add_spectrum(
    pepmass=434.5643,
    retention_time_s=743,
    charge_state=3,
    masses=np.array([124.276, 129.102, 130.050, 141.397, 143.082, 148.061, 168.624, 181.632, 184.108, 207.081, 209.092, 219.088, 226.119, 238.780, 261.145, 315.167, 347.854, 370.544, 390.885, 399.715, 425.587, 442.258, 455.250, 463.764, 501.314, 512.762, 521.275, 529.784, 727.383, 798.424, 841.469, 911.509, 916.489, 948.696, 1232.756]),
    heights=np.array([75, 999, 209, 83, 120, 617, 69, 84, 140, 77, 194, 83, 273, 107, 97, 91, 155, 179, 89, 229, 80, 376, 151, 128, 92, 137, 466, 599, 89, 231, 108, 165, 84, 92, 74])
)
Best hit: DKAAQRKQDLE
How sure: 98%
Precursor error: -1.9 ppm | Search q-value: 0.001 | Protein match: Spectrin alpha chain isoform X1 (LOC113494614, A0A7E5VKL6) | Residues: 881-891 | Organism: Trichoplusia ni | Neutral mass: 1300.671 Da
Explained peaks: 148.061 y1, 529.784 y9²⁺, 521.275 b9²⁺, 226.119 b2-H2O, 130.050 y1-H2O, 455.250 b8-NH3²⁺, 512.762 b9-NH3²⁺, 463.764 b8²⁺, 143.082 int AA, 261.145 y2, 315.167 b3, 916.489 y7

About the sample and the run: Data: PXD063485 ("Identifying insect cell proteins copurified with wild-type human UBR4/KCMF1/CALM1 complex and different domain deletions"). The sample was prepared from Trichoplusia ni. The sample: strain: High Five cells; material: purified recombinant human UBR4/KCMF1/CALM1 complex with copurified insect proteins; extract: HisTrap affinity and size-exclusion purification. Cleaved with Asp-N. The instrument in this experiment was Orbitrap Exploris 480; ions were fragmented by HCD.